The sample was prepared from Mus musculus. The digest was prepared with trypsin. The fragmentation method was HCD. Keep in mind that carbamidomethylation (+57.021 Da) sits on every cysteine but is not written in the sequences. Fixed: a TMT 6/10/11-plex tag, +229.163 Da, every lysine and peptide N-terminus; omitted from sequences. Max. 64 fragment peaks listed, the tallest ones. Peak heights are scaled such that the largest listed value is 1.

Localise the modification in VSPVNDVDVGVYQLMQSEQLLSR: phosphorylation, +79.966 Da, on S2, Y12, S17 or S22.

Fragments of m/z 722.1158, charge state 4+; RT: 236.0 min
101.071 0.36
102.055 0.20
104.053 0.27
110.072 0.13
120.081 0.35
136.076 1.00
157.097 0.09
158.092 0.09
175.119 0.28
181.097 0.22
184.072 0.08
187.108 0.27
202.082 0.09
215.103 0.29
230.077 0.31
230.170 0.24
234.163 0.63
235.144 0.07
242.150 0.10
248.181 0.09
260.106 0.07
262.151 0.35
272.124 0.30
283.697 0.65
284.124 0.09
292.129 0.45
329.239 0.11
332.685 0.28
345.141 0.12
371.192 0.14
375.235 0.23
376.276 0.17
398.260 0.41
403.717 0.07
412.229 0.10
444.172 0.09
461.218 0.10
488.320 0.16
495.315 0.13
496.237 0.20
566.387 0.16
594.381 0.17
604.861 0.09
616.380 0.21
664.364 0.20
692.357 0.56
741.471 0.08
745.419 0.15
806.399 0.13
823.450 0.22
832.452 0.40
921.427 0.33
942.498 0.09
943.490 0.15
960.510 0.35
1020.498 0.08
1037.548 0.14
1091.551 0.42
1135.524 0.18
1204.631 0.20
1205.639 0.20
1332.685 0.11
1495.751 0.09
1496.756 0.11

It sits on S2: VS[Phospho]PVNDVDVGVYQLMQSEQLLSR. What is seen for b2 at 496.237, b4 at 692.357 and b6 at 921.427 fits S2 and does not fit Y12. A modification at S2 accounts for b4 at 692.357, y7 at 832.452 and y9 at 1091.551, whereas one at S17 does not. Judged by b4 at 692.357, y7 at 832.452 and y9 at 1091.551, the fit is to S2 and not to S22.

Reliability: near certain
Fragment annotation:
- 101.071: Imm-Q
- 102.055: Imm-E
- 104.053: Imm-M
- 136.076: Imm-Y
- 157.097: int. VG
- 158.092: y1-NH3
- 175.119: y1
- 187.108: int. DV-CO
- 202.082: int. ND-CO
- 215.103: int. DV
- 230.077: int. ND
- 230.170: tag ion
- 242.150: int. QL
- 260.106: int. MQ
- 262.151: y2
- 272.124: int. DVG
- 292.129: int. YQ
- 329.239: b1
- 345.141: int. QSE
- 371.192: int. EQL
- 375.235: y3
- 398.260: b2-H3PO4
- 444.172: int. NDVD
- 488.320: y4
- 495.315: b3-H3PO4
- 496.237: b2
- 594.381: b4-H3PO4
- 616.380: y5
- 664.364: a4
- 692.357: b4
- 745.419: y6
- 806.399: b5
- 823.450: b6-H3PO4
- 832.452: y7
- 921.427: b6
- 942.498: y8-H2O
- 943.490: y8-NH3
- 960.510: y8
- 1020.498: b7
- 1037.548: b8-H3PO4
- 1091.551: y9
- 1135.524: b8
- 1204.631: y10
- 1205.639: y10 13C
- 1332.685: y11
- 1495.751: y12
- 1496.756: y12 13C